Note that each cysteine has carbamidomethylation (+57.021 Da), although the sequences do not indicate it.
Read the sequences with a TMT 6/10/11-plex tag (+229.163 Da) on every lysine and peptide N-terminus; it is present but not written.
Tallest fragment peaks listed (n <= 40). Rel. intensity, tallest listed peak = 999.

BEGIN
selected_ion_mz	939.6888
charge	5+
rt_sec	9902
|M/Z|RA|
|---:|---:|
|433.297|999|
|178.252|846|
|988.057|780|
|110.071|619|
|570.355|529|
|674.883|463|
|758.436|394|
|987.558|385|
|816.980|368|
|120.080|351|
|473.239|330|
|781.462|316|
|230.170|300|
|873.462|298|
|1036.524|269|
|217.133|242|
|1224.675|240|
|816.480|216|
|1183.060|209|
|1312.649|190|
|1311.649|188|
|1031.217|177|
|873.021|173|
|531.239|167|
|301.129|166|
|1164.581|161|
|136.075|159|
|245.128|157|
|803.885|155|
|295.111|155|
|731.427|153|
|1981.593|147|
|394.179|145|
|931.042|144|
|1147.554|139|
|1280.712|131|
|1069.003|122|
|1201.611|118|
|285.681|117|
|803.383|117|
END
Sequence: AAFNSGKVDIVAINDPFIDLHYMVYMFQYDSTHGK, 90%
Explained intensity: 78%
Bonds covered: 13 of 34
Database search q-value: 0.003
Measured neutral mass: 4693.408 Da
Stretches of unproven order: A1-D9, V11-A12, N14-D15, P16-V24, Y25-M26, S31-T32, G34-K35
What each peak is: 433.30 y2; 570.36 y3; 285.68 y3++; 758.44 y5; 873.46 y6; 1036.52 y7; 1164.58 y8; 1311.65 y9; 803.38 y11++; 674.88 b9++; 731.43 b10++; 816.48 b12++; 873.02 b13++; 987.56 b15++; 1147.55 y8-NH3; 217.13 int(PF-CO); 245.13 int(PF); 295.11 int(YM); 301.13 int(HY); 394.18 int(YMV); 473.24 int(DPFI); 531.24 int(HYMV); 110.07 immonium H; 120.08 immonium F; 136.08 immonium Y; 230.17 intact tag; 803.89 y11++ isotope; 816.98 b12++ isotope; 988.06 b15++ isotope; 1312.65 y9 isotope

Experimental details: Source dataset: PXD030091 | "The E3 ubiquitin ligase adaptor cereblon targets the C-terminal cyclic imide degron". The study's record names Homo sapiens and Bos taurus. Sample details: material: eye lens; extract: tryptic peptides, high-pH reversed-phase fraction; fraction: 4. Digestion of the proteins employed trypsin. Instrument and fragmentation method: Orbitrap Fusion Lumos, HCD.